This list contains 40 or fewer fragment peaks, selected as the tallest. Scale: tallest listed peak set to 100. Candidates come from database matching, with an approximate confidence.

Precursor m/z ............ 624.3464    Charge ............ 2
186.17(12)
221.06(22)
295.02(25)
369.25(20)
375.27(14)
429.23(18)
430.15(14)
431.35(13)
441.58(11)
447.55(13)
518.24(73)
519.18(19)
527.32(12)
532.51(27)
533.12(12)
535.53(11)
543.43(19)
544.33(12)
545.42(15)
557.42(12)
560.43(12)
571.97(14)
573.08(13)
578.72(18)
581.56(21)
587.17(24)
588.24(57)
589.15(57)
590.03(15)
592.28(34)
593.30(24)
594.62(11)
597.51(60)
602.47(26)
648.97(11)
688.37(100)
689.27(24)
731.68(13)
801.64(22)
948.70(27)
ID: (cam)-KNFIAVSAANR [tentative]; else K(cam)NFIAVSAANR [doubtful]
Protein: Myosin light chain kinase 2, skeletal/cardiac muscle (MYLK2, Q9H1R3)
Neutral mass: 1246.678 Da
Peak assignments (first sequence):
y5: 518.24
y7: 688.37
y8: 801.64
y9: 948.70
b1: 186.17
b4: 560.43
b3-18: 429.23
b4-17: 543.43
y5 isotope: 519.18
y7 isotope: 689.27

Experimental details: The sample derives from Homo sapiens. Sample details: strain: 38HK (HPV38 E6/E7-transformed keratinocytes); material: nuclear protein extract; extract: tandem affinity purification (IgG then calmodulin). Digest: trypsin. Tandem mass spectra were obtained on LTQ Orbitrap Elite by means of CID fragmentation. The fragment scans are low resolution (about ±0.5 m/z).